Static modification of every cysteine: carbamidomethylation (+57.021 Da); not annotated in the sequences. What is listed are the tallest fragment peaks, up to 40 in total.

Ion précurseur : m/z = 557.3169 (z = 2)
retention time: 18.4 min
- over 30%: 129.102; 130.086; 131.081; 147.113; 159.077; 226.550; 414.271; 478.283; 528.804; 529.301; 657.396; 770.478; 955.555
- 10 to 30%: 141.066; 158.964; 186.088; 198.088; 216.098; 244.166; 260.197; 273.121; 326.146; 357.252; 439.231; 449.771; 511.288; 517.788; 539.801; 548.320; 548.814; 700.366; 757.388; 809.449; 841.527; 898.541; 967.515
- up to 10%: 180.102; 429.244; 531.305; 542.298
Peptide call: NASAIAAPASLK, probability 0.99
Modifications: none
Molecular formula: C48H84N14O16
Matched intensity: 36%
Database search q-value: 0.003
Protein match: Elongation factor 3 (FOMPIDRAFT_1023896, S8E9U9)
Position in protein: 7-18
Observed mass: 1112.619 Da
Specificity: one end was not made by the enzyme
Residues the ladder does not order: N1-A2, A6-S10
Annotation: 129.10 = y1-H2O | 130.09 = y1-NH3 | 147.11 = y1 | 186.09 = b2 | 260.20 = y2 | 273.12 = b3 | 326.15 = b4-H2O | 439.23 = b5-H2O | 548.32 = precursor-H2O++ | 548.81 = precursor-NH3++ | 657.40 = y7 | 770.48 = y8 | 841.53 = y9 | 967.52 = b11

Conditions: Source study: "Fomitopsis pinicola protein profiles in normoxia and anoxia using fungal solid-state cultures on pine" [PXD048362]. This one is from Fomitopsis pinicola. Peptides were produced with trypsin as the protease. Spectrometer: Orbitrap Exploris 480.